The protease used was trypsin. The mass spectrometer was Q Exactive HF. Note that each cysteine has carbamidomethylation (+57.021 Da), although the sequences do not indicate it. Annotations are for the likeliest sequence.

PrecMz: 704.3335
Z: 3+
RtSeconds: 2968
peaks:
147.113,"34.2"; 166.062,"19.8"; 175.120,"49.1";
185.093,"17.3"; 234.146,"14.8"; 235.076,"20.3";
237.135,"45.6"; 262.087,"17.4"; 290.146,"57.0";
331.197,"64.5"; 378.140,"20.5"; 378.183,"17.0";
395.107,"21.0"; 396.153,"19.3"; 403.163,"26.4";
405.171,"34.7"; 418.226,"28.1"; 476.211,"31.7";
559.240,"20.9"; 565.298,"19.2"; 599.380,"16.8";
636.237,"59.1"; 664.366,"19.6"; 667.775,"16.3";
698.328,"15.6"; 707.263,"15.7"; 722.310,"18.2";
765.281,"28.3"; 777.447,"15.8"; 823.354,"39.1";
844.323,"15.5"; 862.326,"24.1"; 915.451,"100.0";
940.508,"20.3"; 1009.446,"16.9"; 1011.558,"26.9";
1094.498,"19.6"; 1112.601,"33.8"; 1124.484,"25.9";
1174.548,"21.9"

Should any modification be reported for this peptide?
No, none.

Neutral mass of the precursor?
The value is 2109.979 Da, the product of (m/z − 1.00728) and 3.

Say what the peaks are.
147.113 is y1 +K | 234.146 is y2 +S | 331.197 is y3 +P | 418.226 is y4 +S | 565.298 is y5 +F | 664.366 is y6 +V | 777.447 is y7 +L | 940.508 is y8 +Y | 1011.558 is y9 +A | 1112.601 is y10 +T | 396.153 is b3 +EEH | 862.326 is b7 | 667.775 is b11(2+) | 378.140 is b3-H2O | 636.237 is b5-H2O | 707.263 is b6-H2O | 844.323 is b7-H2O | 698.328 is p-H2O(3+) | 185.093 is internal SP

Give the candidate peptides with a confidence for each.
EEHEEAHHTAYLVFSPSK - high

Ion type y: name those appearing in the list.
y1, y2, y3, y4, y5, y6, y7, y8, y9 and y10.